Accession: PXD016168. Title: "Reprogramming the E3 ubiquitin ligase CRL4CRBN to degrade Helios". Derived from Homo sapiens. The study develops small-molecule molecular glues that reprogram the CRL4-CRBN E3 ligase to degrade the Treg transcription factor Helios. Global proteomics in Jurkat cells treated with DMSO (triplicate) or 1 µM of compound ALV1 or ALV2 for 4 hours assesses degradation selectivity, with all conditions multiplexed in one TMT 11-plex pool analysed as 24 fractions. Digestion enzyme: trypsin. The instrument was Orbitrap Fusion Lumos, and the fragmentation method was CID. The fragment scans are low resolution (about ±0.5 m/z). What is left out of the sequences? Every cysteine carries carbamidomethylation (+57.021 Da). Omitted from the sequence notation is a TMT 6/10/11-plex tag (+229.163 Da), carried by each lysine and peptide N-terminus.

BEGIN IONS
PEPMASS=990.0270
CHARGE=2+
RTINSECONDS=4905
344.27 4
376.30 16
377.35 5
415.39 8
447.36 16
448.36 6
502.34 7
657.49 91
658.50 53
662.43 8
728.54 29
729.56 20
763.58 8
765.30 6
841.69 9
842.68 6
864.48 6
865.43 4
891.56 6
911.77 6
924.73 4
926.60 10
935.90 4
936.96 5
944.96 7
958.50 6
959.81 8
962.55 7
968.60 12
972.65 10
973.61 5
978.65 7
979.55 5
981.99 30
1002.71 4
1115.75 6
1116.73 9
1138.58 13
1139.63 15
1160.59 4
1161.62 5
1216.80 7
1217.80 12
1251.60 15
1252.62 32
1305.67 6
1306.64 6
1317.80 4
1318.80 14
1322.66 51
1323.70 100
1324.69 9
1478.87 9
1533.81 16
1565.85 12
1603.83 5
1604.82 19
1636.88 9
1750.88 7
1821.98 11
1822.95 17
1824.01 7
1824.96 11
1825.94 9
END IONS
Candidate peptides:
1. NASCTTNCLAPLAK, probability 99%
Modified residues: only the fixed ones
Precursor mass error: +0.6 ppm
Matched intensity: 40%
Cleavages seen: 12 of 13
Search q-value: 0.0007
Neutral mass: 1978.039 Da
Termini: one end was not made by the enzyme
What each peak is:
ion	m/z
b(1)+	344.27
y(1)+	376.30
y(1)+ M+1	377.35
b(2)+	415.39
y(2)+	447.36
y(2)+ M+1	448.36
b(3)+	502.34
y(4)+	657.49
b(4)+	662.43
y(5)+	728.54
b(5)+	763.58
y(6)+	841.69
y(6)+ M+1	842.68
b(6)+	864.48
b(6)+ M+1	865.43
b(7)+	978.65
b(7)+ M+1	979.55
y(8)+	1115.75
b(8)+	1138.58
y(9)+	1216.80
b(9)+	1251.60
b(10)-NH3+	1305.67
b(10)-NH3+ M+1	1306.64
y(10)+	1317.80
b(10)+	1322.66
b(13)+	1603.83